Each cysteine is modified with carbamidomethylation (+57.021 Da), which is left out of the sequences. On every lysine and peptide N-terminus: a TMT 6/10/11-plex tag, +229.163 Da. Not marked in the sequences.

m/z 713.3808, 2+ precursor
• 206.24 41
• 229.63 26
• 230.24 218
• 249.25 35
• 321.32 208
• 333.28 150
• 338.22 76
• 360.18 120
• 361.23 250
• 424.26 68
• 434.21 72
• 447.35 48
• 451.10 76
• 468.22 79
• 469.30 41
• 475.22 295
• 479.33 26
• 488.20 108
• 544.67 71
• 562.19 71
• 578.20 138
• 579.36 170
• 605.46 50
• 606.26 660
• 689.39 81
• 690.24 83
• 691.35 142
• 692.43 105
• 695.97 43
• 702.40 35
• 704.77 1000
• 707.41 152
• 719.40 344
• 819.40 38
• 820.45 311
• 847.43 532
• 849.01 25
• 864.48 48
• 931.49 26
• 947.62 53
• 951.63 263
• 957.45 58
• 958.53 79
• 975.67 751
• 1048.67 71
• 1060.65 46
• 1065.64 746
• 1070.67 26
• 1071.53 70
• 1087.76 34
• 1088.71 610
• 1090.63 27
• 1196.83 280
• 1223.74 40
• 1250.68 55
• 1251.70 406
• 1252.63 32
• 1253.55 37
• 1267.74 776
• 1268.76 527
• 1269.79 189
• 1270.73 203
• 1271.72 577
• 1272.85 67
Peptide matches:
1. MNMLQQIYR (prob. 99%)
Modifications: only the fixed ones
Molecular formula: C59[13C]4H105N16[15N]O16S2
Protein's organism: Paratrimastix pyriformis
Observed mass: 1424.747 Da
Residues the ladder does not order: none
Peak assignments:
338.22: y2
579.36: y4
707.41: y5
820.45: y6
951.63: y7
1065.64: y8
361.23: b1
475.22: b2
606.26: b3
719.40: b4
847.43: b5
975.67: b6
1088.71: b7
1251.70: b8
434.21: y3-NH3
689.39: y5-H2O
702.40: b4-NH3
957.45: b6-H2O
958.53: b6-NH3
1070.67: b7-H2O
1071.53: b7-NH3
333.28: a1
447.35: a2
578.20: a3
691.35: a4
1060.65: a7
1223.74: a8
704.77: parent-H2O++
1252.63: b8 iso1

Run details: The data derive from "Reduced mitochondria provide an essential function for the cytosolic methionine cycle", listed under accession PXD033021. The sample comes from Paratrimastix pyriformis. Sample details: material: cells; tmt channels: differential centrifugation subcellular fractions (LOPIT). Protein cleavage by trypsin. Spectra were recorded on Orbitrap Fusion using CID fragmentation. MS2 resolution: low (0.5 m/z tolerance).